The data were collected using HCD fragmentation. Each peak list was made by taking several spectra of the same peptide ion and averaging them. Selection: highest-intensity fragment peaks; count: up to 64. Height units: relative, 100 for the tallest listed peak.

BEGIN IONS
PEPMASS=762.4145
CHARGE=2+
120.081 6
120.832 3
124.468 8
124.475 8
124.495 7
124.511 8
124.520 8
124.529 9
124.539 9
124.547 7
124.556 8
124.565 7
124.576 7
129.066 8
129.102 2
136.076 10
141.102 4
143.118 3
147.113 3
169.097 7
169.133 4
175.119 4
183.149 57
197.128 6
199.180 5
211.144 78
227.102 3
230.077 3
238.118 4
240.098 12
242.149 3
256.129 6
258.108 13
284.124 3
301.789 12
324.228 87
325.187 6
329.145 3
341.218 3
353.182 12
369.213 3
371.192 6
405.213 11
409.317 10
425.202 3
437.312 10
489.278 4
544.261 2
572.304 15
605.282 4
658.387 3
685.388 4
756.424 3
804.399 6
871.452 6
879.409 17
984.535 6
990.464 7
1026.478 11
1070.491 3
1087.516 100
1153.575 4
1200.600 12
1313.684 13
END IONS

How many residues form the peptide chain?
Its length is 13 residues.

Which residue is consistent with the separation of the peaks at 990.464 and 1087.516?
It works out to 97.052, which fits proline (P) (residue mass 97.053).

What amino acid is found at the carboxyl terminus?
Arginine, R.

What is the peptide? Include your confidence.
PILLPGEWEVNTR (prob. 0.99)

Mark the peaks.
y1: 175.119
y4: 489.278
y6: 804.399
y8: 990.464
y9: 1087.516
y9 2+: 544.261
y10: 1200.600
y11: 1313.684
b2: 211.144
b3: 324.228
b4: 437.312
y9-NH3: 1070.491
a2: 183.149
a4: 409.317
int(PGE): 284.124

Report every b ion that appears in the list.
b2, b3 and b4.

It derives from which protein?
Hydroxycarboxylate dehydrogenase B (hcxB, P30178), residues 308 to 320.